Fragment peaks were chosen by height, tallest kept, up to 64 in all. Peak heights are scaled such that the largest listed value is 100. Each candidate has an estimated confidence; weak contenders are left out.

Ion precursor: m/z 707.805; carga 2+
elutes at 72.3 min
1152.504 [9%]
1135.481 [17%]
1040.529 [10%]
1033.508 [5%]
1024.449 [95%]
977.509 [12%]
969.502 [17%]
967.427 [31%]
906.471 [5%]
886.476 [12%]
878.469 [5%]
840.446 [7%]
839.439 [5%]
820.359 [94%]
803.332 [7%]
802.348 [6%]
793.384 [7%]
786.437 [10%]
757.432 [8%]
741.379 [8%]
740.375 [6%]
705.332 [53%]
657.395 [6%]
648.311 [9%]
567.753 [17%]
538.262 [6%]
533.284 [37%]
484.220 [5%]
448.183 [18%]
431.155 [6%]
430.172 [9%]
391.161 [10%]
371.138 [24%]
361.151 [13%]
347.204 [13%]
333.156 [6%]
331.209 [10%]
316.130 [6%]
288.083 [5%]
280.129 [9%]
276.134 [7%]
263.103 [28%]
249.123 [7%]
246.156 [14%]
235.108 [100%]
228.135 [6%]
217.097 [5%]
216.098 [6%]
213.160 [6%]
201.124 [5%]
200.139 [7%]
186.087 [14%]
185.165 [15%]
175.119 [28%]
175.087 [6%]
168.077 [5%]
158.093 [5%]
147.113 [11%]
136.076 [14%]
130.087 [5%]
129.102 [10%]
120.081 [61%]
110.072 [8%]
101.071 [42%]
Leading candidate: DFQGFN[Deamidated]GDWTAR
Match probability: 99%
Modified residues: deamidation on N6 | Formula: C63H83N17O21 | Monoisotopic mass: 1413.5949 Da | Share of listed intensity explained: 71% | Measured neutral mass: 1413.595 Da | Stretches of unproven order: D1-F2
Peak assignments: {"y1+": 175.119, "y2+": 246.156, "y3+": 347.204, "y4+": 533.284, "y5+": 648.311, "y6+": 705.332, "y7+": 820.359, "y8+": 967.427, "y8++": 484.220, "y9+": 1024.449, "y10+": 1152.504, "b2+": 263.103, "b3+": 391.161, "b4+": 448.183, "y1-NH3+": 158.093, "y7-H2O+": 802.348, "y7-NH3+": 803.332, "y10-NH3+": 1135.481, "y10-H2O++": 567.753, "b4-H2O+": 430.172, "b4-NH3+": 431.155, "a2+": 235.108, "internal QG": 186.087, "internal FQ": 276.134, "internal N[Deamidated]GD": 288.083, "internal FQG": 333.156, "immonium Q": 101.071, "immonium F": 120.081}

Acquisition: Sample origin: Homo sapiens. Conditions of this sample: material: saliva; clinical group: healthy; fraction: 4. Fragmentation: HCD.